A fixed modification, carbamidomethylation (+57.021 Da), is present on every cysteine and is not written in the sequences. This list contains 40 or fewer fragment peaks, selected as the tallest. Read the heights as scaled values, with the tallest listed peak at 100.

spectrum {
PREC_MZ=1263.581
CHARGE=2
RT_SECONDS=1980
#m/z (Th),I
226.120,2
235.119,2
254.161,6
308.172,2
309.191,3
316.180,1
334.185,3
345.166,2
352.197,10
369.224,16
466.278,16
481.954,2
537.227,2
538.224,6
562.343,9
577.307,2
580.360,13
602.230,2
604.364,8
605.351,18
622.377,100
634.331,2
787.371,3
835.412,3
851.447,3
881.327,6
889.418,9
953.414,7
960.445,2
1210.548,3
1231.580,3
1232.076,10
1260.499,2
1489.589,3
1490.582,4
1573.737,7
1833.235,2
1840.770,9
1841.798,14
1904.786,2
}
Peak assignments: internal PQ 226.120; internal HP 235.119; y2-H2O+ 254.161; b3-H2O+ 334.185; b3+ 352.197; y3+ 369.224; b5+ 577.307; y5-NH3+ 605.351; y5+ 622.377; b6+ 634.331; y13++ 787.371; y7+ 851.447; b9-CH4SO+ 889.418; b9+ 953.414; precursor-CH4SO++ 1231.580; y13+ 1573.737; b17-CH4SO+ 1840.770; b17+ 1904.786
Putative peptide: ITHPQGGM(ox)DAPYFEDNDPRPPR
Match probability: 90%
PTMs: oxidation on M8
Theoretical neutral mass: 2525.1394 Da
Bonds covered: 7 of 21
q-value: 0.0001
Taxon: Leishmania mexicana

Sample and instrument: Organism of origin: Leishmania mexicana MHOM/GT/2001/U1103. The peptides result from digestion with trypsin. Instrument and fragmentation method: Q Exactive, HCD.